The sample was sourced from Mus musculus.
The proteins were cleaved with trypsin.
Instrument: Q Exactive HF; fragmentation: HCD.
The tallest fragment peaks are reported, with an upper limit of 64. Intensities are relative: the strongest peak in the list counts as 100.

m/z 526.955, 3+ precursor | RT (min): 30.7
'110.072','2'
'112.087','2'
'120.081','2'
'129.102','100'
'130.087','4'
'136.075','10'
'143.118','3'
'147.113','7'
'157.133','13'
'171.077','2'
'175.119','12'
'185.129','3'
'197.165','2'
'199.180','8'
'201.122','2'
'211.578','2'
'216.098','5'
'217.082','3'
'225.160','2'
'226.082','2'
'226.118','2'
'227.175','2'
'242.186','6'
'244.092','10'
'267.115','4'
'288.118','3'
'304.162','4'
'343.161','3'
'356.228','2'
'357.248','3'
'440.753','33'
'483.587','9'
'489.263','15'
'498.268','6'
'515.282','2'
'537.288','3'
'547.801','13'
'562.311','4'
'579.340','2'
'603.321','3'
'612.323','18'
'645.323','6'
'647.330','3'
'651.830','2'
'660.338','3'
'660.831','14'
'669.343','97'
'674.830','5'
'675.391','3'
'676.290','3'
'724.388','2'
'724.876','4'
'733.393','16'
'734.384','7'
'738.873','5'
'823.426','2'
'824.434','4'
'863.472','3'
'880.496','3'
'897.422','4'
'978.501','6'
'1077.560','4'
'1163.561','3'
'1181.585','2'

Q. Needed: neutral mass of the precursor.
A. With 1.00728 as the proton mass, (m/z − 1.00728) × 3 = 1577.843 Da.

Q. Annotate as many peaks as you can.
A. 175.119 y1+; 579.340 y4+; 880.496 y7+; 440.753 y7++; 498.268 y8++; 547.801 y9++; 612.323 y10++; 669.343 y11++; 733.393 y12++; 242.186 b2+; 356.228 b3+; 562.311 y4-NH3+; 675.391 y5-NH3+; 863.472 y7-NH3+; 978.501 y8-NH3+; 489.263 y8-H2O++; 1077.560 y9-NH3+; 603.321 y10-H2O++; 660.338 y11-H2O++; 660.831 y11-NH3++; 724.388 y12-H2O++; 724.876 y12-NH3++; 225.160 b2-NH3+; 216.098 NE-CO internal; 226.082 NE-H2O internal; 244.092 NE internal; 343.161 NEV internal; 112.087 R-NH3 immonium; 120.081 F immonium

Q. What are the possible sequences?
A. IKNEVDSTLTFRR
Confidence: 90%

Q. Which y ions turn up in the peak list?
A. y1, y4, y7, y8, y9, y10, y11 and y12.

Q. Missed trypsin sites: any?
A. Yes, 2: after K2 and R12.